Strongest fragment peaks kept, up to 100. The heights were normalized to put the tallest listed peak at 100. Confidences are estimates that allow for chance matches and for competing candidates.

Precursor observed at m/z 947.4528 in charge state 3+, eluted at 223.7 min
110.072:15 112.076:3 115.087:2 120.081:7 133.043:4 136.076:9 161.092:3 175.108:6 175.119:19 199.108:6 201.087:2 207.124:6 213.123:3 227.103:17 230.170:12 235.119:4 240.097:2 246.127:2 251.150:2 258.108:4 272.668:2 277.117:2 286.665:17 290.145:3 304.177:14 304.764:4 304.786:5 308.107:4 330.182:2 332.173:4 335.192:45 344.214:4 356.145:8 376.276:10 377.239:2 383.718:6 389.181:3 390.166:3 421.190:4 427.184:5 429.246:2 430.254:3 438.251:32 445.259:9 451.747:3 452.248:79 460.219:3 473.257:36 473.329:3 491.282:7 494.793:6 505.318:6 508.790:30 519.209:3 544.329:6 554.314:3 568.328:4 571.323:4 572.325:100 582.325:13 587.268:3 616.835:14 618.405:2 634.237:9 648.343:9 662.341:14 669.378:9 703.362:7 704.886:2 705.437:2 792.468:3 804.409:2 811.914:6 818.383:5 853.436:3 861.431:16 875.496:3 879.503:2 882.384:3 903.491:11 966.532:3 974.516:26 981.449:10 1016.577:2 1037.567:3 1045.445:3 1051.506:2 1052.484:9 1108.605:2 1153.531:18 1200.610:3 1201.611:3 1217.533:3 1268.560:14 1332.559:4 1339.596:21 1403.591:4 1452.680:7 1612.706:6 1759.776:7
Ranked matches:
1. [+229.1629]-NEVPPHLFC[+57.0215]IADTAYSNM[+15.9949]LMDR with an M+1 precursor | fairly high
2. [+229.1629]-NEVPPHLFC[+57.0215]IADTAYSNMLM[+15.9949]DR with an M+1 precursor | very low
Monoisotopic mass: 2838.3342 Da
Matched intensity: 59%
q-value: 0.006
Neutral mass: 2839.337 Da (M+1 peak)
Explained peaks (first sequence): {"b3": 572.325, "b6(2+)": 452.248, "b2": 473.257, "b7(2+)": 508.790, "y12-64": 1339.596, "y1": 175.119, "y10-64": 1153.531, "immonium H": 110.072, "b9(2+)": 662.341, "y11-64": 1268.560, "b8(2+)": 582.325, "tag ion": 230.170, "b6": 903.491, "y8-64": 981.449, "b4": 669.378, "y9-64": 1052.484, "immonium Y": 136.076, "a2": 445.259, "immonium F": 120.081, "y15-64": 1759.776, "y13-64": 1452.680, "internal PH-28": 207.124, "y14-64": 1612.706, "a3": 544.329, "b12(2+)": 811.914, "y7-64": 818.383, "y12": 1403.591, "internal PPH": 332.173, "y11": 1332.559, "internal PH": 235.119, "immonium C(cam)": 133.043, "internal FC[+57.0215]": 308.107, "y3": 421.190, "b1": 344.214, "b13-18(2+)": 853.436, "y10": 1217.533, "y2": 290.145, "y8": 1045.445, "b3-18": 554.314, "y7": 882.384, "a6": 875.496, "internal HL": 251.150, "b7": 1016.577}

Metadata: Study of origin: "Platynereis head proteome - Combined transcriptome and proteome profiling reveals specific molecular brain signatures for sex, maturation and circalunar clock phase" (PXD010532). Sample organism: Platynereis dumerilii. Proteolysis was carried out with trypsin. Note that the data were acquired on Q Exactive with HCD fragmentation.